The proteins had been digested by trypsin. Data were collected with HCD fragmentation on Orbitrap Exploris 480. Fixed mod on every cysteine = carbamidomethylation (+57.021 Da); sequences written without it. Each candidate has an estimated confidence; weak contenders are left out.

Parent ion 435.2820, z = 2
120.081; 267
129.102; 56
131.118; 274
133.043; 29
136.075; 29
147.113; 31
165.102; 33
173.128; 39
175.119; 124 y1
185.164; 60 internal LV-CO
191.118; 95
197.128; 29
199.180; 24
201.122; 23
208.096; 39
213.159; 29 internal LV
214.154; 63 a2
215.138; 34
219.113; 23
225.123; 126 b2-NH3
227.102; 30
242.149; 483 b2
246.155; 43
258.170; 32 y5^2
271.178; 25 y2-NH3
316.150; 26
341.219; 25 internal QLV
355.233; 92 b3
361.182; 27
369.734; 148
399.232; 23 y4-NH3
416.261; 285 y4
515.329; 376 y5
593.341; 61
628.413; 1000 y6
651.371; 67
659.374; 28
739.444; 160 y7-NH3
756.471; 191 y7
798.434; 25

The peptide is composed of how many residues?
Its length is 8 residues.

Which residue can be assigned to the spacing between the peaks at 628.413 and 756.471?
The residue mass of glutamine (Q) is 128.059, which matches the gap of 128.058.

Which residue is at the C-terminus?
That is arginine (R).

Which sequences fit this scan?
IQLVGALR
Confidence in the match: 99%